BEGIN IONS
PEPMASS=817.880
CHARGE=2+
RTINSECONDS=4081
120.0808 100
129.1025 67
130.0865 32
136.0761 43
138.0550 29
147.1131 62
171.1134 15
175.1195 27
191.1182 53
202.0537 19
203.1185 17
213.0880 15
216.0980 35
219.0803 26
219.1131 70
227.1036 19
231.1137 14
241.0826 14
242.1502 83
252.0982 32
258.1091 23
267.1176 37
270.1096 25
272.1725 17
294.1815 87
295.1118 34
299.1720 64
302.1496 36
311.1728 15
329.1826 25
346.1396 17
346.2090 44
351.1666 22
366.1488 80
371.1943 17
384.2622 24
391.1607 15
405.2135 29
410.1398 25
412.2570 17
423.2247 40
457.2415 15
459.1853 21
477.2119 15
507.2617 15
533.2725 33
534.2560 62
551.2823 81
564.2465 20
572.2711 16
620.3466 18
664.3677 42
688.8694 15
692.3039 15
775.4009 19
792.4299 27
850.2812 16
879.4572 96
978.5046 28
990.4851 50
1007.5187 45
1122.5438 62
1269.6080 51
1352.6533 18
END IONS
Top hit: FAM[Oxidation]FDQSQIQEFK [99%]
Molecular formula: C74H107N17O23S; Backbone bonds with an ion: 11 of 12; Precursor neutral mass: 1633.745 Da; Order not shown by the fragments: F1-A2
Peaks accounted for:
120.0808 Imm-F
129.1025 y1-H2O+
130.0865 y1-NH3+
147.1131 y1+
191.1182 a2+
216.0980 int. QS
219.0803 int. AM[Oxidation]
219.1131 b2+
242.1502 int. QI
258.1091 int. QE
267.1176 int. M[Oxidation]F-CO
294.1815 y2+
295.1118 int. M[Oxidation]F
302.1496 b3-CH4SO+
311.1728 int. SQI-H2O
329.1826 int. SQI
366.1488 b3+
371.1943 int. IQE
391.1607 int. FDQ
405.2135 y3-H2O+
410.1398 int. M[Oxidation]FD
423.2247 y3+
457.2415 int. QSQI
459.1853 int. DQSQ
533.2725 y4-H2O+
534.2560 y4-NH3+
551.2823 y4+
564.2465 b5-CH4SO+
664.3677 y5+
692.3039 b6-CH4SO+
775.4009 y6-NH3+
792.4299 y6+
879.4572 y7+
990.4851 y8-NH3+
1007.5187 y8+
1122.5438 y9+
1269.6080 y10+
1352.6533 y11-CH4SO+

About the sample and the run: Organism of origin: Homo sapiens. The peptide ions were fragmented by HCD.